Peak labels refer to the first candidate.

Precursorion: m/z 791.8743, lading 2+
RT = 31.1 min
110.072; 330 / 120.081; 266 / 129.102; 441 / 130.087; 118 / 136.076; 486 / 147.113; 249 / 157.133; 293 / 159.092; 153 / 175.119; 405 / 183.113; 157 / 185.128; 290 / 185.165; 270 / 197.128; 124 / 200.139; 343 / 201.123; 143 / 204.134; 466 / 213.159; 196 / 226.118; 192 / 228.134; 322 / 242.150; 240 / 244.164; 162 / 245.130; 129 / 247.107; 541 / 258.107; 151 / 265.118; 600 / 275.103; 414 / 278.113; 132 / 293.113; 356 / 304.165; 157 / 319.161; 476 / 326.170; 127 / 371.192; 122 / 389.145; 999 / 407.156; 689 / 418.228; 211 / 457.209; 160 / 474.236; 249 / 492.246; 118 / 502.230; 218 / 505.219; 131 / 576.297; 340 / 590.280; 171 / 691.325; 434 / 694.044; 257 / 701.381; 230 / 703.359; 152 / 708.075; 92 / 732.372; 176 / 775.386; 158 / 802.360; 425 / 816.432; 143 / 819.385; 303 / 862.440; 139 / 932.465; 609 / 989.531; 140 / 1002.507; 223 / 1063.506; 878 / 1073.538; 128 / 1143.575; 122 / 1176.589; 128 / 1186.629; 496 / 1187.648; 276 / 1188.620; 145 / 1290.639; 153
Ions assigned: 389.145 b(3)-H2O, 1063.506 y(10), 407.156 b(3), 932.465 y(9), 265.118 a(2), 136.076 imm(Y), 319.161 y(3), 204.134 y(2), 129.102 y(1)-H2O, 691.325 y(7), 802.360 y(8)-NH3, 275.103 b(2)-H2O, 293.113 b(2), 200.139 int NI-CO, 576.297 y(6), 228.134 int NI, 819.385 y(8), 147.113 y(1), 242.150 int LQ, 502.230 b(4)-H2O, 418.228 y(4), 183.113 int TV-H2O, 1290.639 y(12), 201.123 int TV, 278.113 int YN, 245.130 int IM, 1176.589 y(11), 130.087 y(1)-NH3
Plausible peptides: {"EYNIMLQDGTVDGK": "99%"}
Monoisotopic mass: 1581.7345 Da | Mass error: -0.3 ppm | Explained intensity: 58% | Bonds covered: 11 of 13 | Precursor neutral mass: 1581.734 Da | Order taken from the database: E1-Y2, G9-T10

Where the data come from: The enzyme used for digestion was trypsin. Instrument: Q Exactive.